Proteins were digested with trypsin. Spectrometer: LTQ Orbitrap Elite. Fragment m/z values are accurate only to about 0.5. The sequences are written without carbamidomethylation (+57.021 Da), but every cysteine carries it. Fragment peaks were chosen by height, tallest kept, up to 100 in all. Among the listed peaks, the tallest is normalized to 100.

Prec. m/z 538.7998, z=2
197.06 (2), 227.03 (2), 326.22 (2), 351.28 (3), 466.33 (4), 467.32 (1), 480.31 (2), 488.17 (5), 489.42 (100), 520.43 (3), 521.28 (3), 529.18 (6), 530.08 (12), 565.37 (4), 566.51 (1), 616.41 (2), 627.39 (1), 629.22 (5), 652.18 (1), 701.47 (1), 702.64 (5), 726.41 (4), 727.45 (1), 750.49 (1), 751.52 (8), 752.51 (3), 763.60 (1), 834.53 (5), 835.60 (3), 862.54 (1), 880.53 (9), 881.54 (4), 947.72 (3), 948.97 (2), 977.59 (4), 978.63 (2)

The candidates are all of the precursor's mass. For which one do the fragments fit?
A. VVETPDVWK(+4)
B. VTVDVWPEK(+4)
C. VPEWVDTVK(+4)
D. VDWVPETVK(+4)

C, peptide VPEWVDTVK(+4).

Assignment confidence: secure, 99%
Ion assignments: {"b2": 197.06, "b3": 326.22, "y3": 351.28, "y4": 466.33, "y4 13C": 467.32, "y8++": 489.42, "parent-H2O++": 530.08, "y5": 565.37, "y5 13C": 566.51, "b6": 726.41, "b6 13C": 727.45, "y6": 751.52, "y6 13C": 752.51, "y7-H2O": 862.54, "y7": 880.53, "y7 13C": 881.54, "y8": 977.59, "y8 13C": 978.63}